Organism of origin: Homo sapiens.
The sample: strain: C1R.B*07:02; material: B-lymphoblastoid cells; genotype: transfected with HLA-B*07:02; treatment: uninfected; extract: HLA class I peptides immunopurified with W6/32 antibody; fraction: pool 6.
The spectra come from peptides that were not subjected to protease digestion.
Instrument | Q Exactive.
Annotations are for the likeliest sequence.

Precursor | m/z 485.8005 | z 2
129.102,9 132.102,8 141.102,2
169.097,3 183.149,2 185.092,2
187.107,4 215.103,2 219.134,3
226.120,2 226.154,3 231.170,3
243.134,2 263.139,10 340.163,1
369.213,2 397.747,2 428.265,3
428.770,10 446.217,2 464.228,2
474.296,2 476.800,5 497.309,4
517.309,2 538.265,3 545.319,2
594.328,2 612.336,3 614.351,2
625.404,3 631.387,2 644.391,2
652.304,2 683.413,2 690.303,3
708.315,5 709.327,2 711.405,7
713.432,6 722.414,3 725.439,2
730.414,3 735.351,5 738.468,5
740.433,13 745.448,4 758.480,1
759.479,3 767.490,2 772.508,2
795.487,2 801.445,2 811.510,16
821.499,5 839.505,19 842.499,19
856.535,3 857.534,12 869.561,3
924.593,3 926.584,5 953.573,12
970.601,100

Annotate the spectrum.
132.102 (y1), 231.170 (y2), 474.296 (y4), 745.448 (y7), 842.499 (y8), 226.154 (b2), 497.309 (b5), 625.404 (b6), 740.433 (b7), 839.505 (b8), 722.414 (b7-H2O), 811.510 (a8), 476.800 (p-H2O²⁺), 970.601 (p), 369.213 (PSAL internal), 612.336 (PSALKD internal)

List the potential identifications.
KPSALKDVL
ID confidence: 99%

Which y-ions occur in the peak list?
y1, y2, y4, y7 and y8.

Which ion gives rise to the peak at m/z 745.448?
m/z 745.448 is identified as y7, representing the last 7 residues (SALKDVL), charge 1+.

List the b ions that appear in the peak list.
b2, b5, b6, b7 and b8.